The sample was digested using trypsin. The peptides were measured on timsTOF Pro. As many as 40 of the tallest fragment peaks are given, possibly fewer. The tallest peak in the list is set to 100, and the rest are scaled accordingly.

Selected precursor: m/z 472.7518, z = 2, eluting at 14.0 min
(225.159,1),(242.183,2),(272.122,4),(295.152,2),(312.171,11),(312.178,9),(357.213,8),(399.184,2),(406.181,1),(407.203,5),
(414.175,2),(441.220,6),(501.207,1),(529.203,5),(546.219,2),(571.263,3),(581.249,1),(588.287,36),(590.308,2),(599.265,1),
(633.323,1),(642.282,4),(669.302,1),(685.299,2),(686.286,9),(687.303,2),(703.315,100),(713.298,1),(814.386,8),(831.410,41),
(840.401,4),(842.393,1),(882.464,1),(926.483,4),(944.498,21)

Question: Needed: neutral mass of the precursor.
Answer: 943.489 Da, i.e. (m/z − 1.00728) × 2.

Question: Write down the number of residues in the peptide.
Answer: Peptide length = 7 residues.

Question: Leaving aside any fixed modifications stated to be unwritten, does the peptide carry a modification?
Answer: No reportable modification.

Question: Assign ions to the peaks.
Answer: 312.18 y2+ | 441.22 y3+ | 588.29 y4+ | 703.32 y5+ | 831.41 y6+ | 357.21 b3+ | 633.32 b5+ | 295.15 y2-NH3+ | 571.26 y4-NH3+ | 685.30 y5-H2O+ | 686.29 y5-NH3+ | 814.39 y6-NH3+ | 407.20 y6-H2O++ | 225.16 b2-NH3+ | 944.50 p+ | 414.18 int(FEH) | 529.20 int(DFEH)

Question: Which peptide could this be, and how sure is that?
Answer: LKDFEHR (99%)

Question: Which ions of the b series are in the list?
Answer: b3 and b5.